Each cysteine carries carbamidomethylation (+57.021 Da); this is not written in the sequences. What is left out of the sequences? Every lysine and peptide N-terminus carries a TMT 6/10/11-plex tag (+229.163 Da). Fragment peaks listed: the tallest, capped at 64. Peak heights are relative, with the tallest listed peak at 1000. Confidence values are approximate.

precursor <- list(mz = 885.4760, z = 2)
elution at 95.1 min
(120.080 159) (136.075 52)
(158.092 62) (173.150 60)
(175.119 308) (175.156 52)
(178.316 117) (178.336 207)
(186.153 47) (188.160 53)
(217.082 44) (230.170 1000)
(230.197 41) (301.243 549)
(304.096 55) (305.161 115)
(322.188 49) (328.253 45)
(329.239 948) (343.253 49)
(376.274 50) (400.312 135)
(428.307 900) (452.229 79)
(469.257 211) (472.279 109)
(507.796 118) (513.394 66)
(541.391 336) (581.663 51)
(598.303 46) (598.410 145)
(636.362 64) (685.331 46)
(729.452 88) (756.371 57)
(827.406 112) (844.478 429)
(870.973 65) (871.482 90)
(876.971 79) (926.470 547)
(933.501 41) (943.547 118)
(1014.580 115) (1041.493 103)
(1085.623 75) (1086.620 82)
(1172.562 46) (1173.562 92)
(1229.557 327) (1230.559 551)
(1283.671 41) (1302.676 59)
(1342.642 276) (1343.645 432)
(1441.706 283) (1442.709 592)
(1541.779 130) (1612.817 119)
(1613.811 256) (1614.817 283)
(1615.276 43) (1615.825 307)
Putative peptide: VVIGMDVAASEFFR - 99%
Precursor mass error: -0.6 ppm
Matched intensity: 69%
Bonds covered: 13 of 13
Source protein: Alpha-enolase (ENO1, P06733)
Residues: 240-253
Protein's organism: Homo sapiens
Fragment matches: 230.170: whole tag | 329.239: b1 | 428.307: b2 | 301.243: a1 | 926.470: y8 | 1343.645: y12 iso1 | 844.478: b6 | 541.391: b3 | 1229.557: y11 | 175.119: y1 | 1441.706: y13 | 1342.642: y12 | 469.257: y3 | 120.080: imm F | 598.410: b4 | 400.312: a2 | 943.547: b7 | 1014.580: b8 | 305.161: y2-17 | 827.406: y7 | 1041.493: y9 | 729.452: b5 | 1086.620: b9 iso1 | 452.229: y3-17 | 876.971: prec-17^2 | 1085.623: b9 | 513.394: a3 | 158.092: y1-17 | 756.371: y6 | 304.096: internal GMD | 322.188: y2 | 598.303: y4 | 685.331: y5 | 217.082: internal SE | 1283.671: b11-18

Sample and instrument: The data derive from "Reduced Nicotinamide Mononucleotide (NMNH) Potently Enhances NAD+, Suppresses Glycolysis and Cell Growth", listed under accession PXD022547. The sample was sourced from Homo sapiens. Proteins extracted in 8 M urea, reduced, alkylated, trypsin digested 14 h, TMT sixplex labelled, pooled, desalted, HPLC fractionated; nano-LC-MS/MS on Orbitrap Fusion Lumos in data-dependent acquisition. Enzyme used for proteolysis: trypsin. Instrument: Orbitrap Fusion Lumos; fragmentation: HCD.